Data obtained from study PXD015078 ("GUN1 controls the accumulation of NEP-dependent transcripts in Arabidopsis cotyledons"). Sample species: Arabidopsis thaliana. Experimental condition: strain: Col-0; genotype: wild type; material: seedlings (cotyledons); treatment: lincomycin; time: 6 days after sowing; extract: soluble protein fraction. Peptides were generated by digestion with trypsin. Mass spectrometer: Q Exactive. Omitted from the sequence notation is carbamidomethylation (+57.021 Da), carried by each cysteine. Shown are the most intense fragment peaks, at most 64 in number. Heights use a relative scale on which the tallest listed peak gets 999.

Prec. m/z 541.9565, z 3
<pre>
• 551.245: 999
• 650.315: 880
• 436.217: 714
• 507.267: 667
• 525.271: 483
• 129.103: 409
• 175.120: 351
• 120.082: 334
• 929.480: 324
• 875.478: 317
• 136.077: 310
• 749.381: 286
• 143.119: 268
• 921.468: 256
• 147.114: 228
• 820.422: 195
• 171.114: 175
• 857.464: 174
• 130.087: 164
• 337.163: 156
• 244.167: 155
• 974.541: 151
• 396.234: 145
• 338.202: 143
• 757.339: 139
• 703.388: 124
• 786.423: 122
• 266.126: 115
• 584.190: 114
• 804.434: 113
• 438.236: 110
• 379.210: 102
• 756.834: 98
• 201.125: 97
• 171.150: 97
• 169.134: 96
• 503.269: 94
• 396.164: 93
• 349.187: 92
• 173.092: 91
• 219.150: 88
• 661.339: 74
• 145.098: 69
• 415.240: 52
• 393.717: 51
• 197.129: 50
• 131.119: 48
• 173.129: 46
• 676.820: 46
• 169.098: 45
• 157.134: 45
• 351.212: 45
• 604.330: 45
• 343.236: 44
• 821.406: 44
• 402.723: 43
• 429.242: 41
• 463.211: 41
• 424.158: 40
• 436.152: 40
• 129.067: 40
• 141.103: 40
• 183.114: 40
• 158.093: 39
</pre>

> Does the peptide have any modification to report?
Modifications to report: none.

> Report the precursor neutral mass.
A neutral mass of 1622.848 Da follows from (m/z − 1.00728) × 3.

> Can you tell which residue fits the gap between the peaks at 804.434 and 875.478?
It works out to 71.044, which fits alanine (A) (residue mass 71.037).

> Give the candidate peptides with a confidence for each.
1) AVAHQPVTAVVDSSSR (0.99)

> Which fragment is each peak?
551.245 y5+
650.315 y6+
436.217 y4+
507.267 b5+
175.120 y1+
875.478 b9+
749.381 y7+
143.119 a2+
921.468 y9+
820.422 y8+
171.114 b2+
857.464 b9-H2O+
337.163 int(AHQ)
974.541 b10+
703.388 b7+
786.423 b8-H2O+
266.126 int(HQ)
804.434 b8+
438.236 b9++
379.210 b4+
201.125 int(VT)
169.134 int(PV-CO)
349.187 y3+
173.092 int(TA)
145.098 int(TA-CO)
393.717 b8-H2O++
197.129 int(PV)
173.129 int(VT-CO)
604.330 b6+
402.723 b8++
429.242 b9-H2O++
183.114 int(VT-H2O)
158.093 y1-NH3+

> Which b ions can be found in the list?
b2, b4, b5, b6, b7, b8, b9 and b10.